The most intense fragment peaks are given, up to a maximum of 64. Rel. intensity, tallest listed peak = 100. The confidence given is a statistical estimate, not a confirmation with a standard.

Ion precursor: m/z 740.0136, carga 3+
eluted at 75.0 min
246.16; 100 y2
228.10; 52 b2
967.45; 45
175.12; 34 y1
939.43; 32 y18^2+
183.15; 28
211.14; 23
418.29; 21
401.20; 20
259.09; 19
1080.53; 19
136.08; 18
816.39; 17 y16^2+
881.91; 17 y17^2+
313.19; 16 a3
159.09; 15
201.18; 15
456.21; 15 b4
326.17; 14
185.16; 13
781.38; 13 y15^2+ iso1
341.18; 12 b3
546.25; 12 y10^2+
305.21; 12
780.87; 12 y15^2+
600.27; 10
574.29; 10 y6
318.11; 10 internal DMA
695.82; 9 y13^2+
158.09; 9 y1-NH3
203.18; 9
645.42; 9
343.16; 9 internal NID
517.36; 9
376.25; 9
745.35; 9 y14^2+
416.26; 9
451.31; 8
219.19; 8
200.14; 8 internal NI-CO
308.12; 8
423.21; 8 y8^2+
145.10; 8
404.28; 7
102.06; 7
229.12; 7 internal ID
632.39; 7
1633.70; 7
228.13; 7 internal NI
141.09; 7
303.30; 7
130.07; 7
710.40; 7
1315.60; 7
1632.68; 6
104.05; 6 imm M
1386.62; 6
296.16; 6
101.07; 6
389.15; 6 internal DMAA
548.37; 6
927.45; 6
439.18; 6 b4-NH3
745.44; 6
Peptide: [Acetyl]-ANIDMAAVLADMDRDAAADAR
Estimated confidence: 99%
Modifications: acetylation on the N-terminus | Chemical formula: C89H148N28O34S2 | Error: +1.6 ppm | Share of listed intensity explained: 49% | Bond coverage: 12 of 20 | From protein: Pyruvate kinase (LOC123047406, A0A3B6CIR4)

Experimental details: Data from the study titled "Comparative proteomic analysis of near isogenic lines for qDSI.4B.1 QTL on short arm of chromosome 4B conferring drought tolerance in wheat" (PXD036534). Organism of origin: Triticum aestivum. The sample: strain: near-isogenic line pair qDSI.4B.1-8; material: flag leaf; time: 7 days after anthesis; fraction: 8. Cleaved with trypsin. Run on Q Exactive HF.